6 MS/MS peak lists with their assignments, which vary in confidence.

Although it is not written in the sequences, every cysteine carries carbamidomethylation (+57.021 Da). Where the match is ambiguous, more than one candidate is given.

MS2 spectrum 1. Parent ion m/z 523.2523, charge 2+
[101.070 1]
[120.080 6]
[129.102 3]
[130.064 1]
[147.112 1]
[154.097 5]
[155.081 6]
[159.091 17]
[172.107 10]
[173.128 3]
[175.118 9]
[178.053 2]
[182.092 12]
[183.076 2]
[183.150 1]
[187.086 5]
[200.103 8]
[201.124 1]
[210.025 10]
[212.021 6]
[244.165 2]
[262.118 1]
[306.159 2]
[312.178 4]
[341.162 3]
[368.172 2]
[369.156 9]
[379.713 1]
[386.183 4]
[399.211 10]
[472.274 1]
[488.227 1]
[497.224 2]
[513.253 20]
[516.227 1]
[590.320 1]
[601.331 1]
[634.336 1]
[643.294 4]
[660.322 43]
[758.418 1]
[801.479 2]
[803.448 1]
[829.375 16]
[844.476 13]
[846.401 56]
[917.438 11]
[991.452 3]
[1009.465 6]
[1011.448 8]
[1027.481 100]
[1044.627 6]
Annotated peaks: y1 +R (175.118), y2 +H (312.178), y3 +S (399.211), y4 +N (513.253), y5 +F (660.322), y6 +W (846.401), y7 +A (917.438), b2 +QA (200.103), b3 +W (386.183), y5-NH3 (643.294), y6-NH3 (829.375), b2-H2O (182.092), b2-NH3 (183.076), b3-H2O (368.172), b3-NH3 (369.156), b4-NH3 (516.227), a1 (101.070), a2 (172.107), internal-FN (262.118), Imm-F (120.080), Imm-W (159.091)
Ranked matches:
- QAWFNSHR - secure

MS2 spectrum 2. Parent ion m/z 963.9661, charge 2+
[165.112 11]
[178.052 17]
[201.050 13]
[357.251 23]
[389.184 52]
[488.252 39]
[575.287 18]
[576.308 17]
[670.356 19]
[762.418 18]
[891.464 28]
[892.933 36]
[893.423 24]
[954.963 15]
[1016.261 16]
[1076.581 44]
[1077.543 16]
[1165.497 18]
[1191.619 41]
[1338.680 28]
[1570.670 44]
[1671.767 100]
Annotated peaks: y3 +PIK (357.251), y7 (762.418), y8 +E (891.464), y10 +GK (1076.581), y11 +D (1191.619), y12 +F (1338.680), y14 +DW[+31.9898] (1671.767), y15++ +I (892.933), b14 (1570.670), p-H2O++ (954.963)
Ranked matches:
- AAIDW[+31.9898]FDGKEFSGNPIK - probable

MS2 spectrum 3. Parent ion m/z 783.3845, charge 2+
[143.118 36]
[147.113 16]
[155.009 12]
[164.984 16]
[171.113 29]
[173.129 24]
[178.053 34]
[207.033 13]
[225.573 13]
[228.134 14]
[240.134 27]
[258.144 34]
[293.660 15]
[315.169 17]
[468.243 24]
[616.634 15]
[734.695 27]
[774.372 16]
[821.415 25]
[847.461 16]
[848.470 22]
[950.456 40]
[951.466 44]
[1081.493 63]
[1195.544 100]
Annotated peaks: y1 +K (147.113), y6 (821.415), y7 +E (950.456), y8 +M (1081.493), y9 +N (1195.544), b2 +GI (171.113), b3 +S (258.144), b3-H2O (240.134), b5-NH3 (468.243), a2 (143.118), p-H2O++ (774.372), internal-LN (228.134), y7 isotope (951.466)
Ranked matches:
- GISLNMEQW[+31.9898]SQLK - probable

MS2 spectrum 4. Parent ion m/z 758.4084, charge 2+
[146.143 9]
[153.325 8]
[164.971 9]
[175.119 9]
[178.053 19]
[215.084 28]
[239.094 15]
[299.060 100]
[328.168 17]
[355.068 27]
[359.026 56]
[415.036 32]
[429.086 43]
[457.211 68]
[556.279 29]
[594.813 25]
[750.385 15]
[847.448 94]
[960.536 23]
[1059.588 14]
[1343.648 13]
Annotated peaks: y8 (847.448), y9 +I (960.536), b2 +[+26.0157]-MG (215.084), b3 +L (328.168), b4 +E (457.211), b5 +V (556.279)
Ranked matches:
- [+26.0157]-MGLEVIPVTSTTNK - uncertain

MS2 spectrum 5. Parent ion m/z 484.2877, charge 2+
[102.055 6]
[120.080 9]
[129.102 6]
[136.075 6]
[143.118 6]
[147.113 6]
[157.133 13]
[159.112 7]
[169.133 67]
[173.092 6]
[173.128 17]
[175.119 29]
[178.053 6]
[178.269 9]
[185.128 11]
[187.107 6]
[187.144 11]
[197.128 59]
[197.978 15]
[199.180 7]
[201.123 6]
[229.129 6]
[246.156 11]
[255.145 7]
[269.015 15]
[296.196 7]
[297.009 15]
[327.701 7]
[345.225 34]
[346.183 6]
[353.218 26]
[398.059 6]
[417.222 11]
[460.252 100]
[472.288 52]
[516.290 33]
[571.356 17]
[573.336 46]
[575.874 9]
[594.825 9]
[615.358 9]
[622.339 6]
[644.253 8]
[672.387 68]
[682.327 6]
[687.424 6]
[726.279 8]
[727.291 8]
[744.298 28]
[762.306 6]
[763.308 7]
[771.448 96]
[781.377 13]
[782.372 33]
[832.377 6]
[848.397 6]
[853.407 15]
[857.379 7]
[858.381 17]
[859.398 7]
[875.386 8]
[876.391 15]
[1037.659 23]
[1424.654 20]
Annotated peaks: y1 +R (175.119), y4 +GGG (346.183), y5 +A (417.222), y6 +V (516.290), y7 +V (615.358), y8 +G (672.387), y9 +V (771.448), b2 +[+26.0157]-AV (197.128), b3 +V (296.196), b4 +G (353.218), a2 (169.133)
Ranked matches:
- [+26.0157]-AVVGVVAGGGR - probable

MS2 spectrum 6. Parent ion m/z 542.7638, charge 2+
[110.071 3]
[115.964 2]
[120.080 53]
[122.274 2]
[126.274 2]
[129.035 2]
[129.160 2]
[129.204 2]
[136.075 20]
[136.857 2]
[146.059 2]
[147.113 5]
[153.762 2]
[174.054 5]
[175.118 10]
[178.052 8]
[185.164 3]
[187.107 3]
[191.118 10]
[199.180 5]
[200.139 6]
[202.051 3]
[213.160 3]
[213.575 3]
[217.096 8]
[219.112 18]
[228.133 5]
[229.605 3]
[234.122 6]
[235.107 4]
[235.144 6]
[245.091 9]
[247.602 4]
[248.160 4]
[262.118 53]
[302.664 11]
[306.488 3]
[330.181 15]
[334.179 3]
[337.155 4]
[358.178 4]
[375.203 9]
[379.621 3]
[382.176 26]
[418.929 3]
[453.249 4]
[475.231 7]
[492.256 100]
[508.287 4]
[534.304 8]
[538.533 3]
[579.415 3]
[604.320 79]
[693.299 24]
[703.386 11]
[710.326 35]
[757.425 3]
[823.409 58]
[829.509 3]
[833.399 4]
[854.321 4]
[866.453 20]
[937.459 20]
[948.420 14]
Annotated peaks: y1 +R (175.118), y4 +PGY (492.256), y5 +W[+31.9898] (710.326), y6 +I (823.409), y7 +N (937.459), b2 +FN (262.118), b3 +I (375.203), y4-NH3 (475.231), y5-NH3 (693.299), b2-NH3 (245.091), b3-NH3 (358.178), a2 (234.122), internal-NI-CO (200.139), internal-NI (228.133), Imm-F (120.080), Imm-Y (136.075)
Ranked matches:
- FNIW[+31.9898]PGYR - probable

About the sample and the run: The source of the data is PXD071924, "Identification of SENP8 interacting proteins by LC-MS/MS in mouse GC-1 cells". Species sampled: Mus musculus. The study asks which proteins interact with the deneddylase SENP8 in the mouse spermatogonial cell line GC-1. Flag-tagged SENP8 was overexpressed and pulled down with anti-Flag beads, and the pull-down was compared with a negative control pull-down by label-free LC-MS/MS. The digestion used trypsin. Acquired on Orbitrap Fusion Lumos. Fragment peaks have been charge-reduced to 1+ wherever their charge could be determined.